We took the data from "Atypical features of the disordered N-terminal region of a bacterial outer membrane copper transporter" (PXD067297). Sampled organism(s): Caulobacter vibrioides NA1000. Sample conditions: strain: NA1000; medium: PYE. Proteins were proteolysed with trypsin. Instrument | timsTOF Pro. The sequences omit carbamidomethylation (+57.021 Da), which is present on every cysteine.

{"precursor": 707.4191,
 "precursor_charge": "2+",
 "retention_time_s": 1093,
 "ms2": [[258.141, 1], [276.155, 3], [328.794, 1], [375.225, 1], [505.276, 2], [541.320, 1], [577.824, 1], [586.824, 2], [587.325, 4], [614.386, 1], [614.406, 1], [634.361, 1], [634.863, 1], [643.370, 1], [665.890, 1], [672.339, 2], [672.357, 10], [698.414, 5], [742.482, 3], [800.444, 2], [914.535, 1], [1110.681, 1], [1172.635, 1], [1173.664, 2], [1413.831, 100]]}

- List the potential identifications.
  {"KITASLKPAEVEK": "very strong, 99%"}

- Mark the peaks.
  1413.831	parent
672.357	y6
698.414	parent-H2O++
742.482	b7
276.155	y2
800.444	y7
586.824	y11++
1172.635	y11
375.225	y3
643.370	y12++
258.141	y2-H2O
577.824	y11-H2O++
634.361	b12++
634.863	y12-NH3++
614.386	b6